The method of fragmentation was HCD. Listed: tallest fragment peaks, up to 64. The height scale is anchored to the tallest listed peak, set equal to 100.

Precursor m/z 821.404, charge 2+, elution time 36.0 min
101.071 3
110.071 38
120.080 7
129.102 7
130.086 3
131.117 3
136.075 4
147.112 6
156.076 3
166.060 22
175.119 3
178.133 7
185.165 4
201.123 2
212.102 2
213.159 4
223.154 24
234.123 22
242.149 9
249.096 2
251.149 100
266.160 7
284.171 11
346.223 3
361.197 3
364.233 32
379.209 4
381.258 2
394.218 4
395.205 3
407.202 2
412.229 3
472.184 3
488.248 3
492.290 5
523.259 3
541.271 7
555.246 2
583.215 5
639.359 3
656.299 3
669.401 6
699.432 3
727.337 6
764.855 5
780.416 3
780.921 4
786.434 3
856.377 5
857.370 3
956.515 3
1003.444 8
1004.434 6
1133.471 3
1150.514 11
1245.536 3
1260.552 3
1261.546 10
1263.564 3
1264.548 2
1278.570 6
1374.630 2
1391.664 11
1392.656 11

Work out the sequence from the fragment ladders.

Neutral precursor mass: 1640.793 Da, from m/z 821.404 at charge 2+.

y series, C-terminal end first, starting from the mass of water plus a proton (19.018):
y1 147.112: +128.094 = K
y2 284.171: +137.059 = H
y3 412.229: +128.058 = Q
y4 541.271: +129.042 = E
y5 656.299: +115.028 = D
y6 727.337: +71.038 = A
y7 856.377: +129.040 = E
y8 1003.444: +147.067 = F
y9 1150.514: +147.070 = F
y10 1278.570: +128.056 = Q
y11 1391.664: +113.094 = L/I
From: last y ion; to: whole peptide (MH+); difference: 250.14 = maybe H + L/I; order not shown

The b-ion series, read from the N-terminus, with a start of 1.007 (one proton):
b2 251.149: +250.142 = maybe H + L/I; order not shown
b3 364.233: +113.084 = L/I
b4 492.290: +128.057 = Q
b5 639.359: +147.069 = F
b6 786.434: +147.075 = F

These steps get as far as [gap 250.142]LQFFEADEQHK, leaving the gaps open. Each L may be isoleucine.

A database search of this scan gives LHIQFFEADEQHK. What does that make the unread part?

250.142 = LH (calculated 250.143)
Calculated mass 1640.795 Da; observed 1640.793 Da.

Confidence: 0.99
Fragment annotation:
147.112: y1
284.171: y2
412.229: y3
541.271: y4
656.299: y5
727.337: y6
856.377: y7
1003.444: y8
1150.514: y9
1278.570: y10
1391.664: y11
764.855: y12 2+
251.149: b2
364.233: b3
492.290: b4
639.359: b5
786.434: b6
129.102: y1-H2O
130.086: y1-NH3
266.160: y2-H2O
394.218: y3-H2O
395.205: y3-NH3
523.259: y4-H2O
1260.552: y10-H2O
1261.546: y10-NH3
1374.630: y11-NH3
346.223: b3-H2O
223.154: a2
242.149: internal IQ
379.209: internal HIQ
101.071: imm. Q
110.071: imm. H
120.080: imm. F
1392.656: y11 isotope